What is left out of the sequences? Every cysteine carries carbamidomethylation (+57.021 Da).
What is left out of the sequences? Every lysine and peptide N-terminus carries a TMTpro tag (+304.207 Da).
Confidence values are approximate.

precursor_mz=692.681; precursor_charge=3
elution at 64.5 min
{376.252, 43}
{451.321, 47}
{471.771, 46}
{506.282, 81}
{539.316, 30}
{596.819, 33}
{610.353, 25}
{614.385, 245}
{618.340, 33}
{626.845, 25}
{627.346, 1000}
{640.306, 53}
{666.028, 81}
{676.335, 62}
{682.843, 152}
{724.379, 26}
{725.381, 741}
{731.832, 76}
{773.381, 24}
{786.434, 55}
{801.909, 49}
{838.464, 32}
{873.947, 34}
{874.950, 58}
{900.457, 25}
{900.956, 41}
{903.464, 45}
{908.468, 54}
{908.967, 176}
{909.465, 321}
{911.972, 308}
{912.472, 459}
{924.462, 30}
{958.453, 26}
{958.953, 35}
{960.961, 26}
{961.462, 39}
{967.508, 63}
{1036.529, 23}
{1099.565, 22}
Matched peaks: {"y1 +K": 451.321, "y2 +Y": 614.385, "y4 +GD": 786.434, "y5++ +R": 471.771, "y8++ +IES[+79.9663]": 676.335, "b1 +A": 376.252, "b2 +Y": 539.316, "b3 +A": 610.353, "b4 +D": 725.381, "b5 +I": 838.464, "b6 +E": 967.508, "b10++": 731.832, "y6-H3PO4++": 506.282, "y8-H3PO4++": 627.346, "y11-H3PO4++": 801.909, "b7-H3PO4": 1036.529, "b8-H3PO4++": 596.819, "b10-H3PO4++": 682.843}
Assignment: AYADIES[+79.9663]RGDYK (high, 99%)
Modified residues: phosphorylation on S7 | Chemical formula: C76[13C]14H141N18[15N]4O31P | Monoisotopic mass: 2075.0222 Da | Explained intensity: 59% | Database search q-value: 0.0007 | Taxon: Plasmodium falciparum

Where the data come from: The sample derives from Plasmodium falciparum 3D7. Saponin-lysed schizonts, urea extraction, LysC/trypsin digestion, TMTpro 18-plex labelling, SMOAC (TiO2 and Fe-NTA) phosphopeptide enrichment, high-pH reversed-phase fractionation; nanoLC on 50 cm EASY-Spray column, Orbitrap DDA with HCD MS2 and SPS MS3. Sample details: strain: 3D7; material: schizonts; treatment: compound 2 for 2 h then washout for 15 min; extract: phosphopeptides (SMOAC TiO2 and Fe-NTA), high pH reversed-phase fraction; tmt mix: PKG-GFP control, pkg T695A and pkg T695E lines (rapamycin treated), 3 biological x 2 technical replicates; fraction: 4. The proteins underwent trypsin digestion. Fragmentation by CID; spectra measured on Orbitrap Eclipse.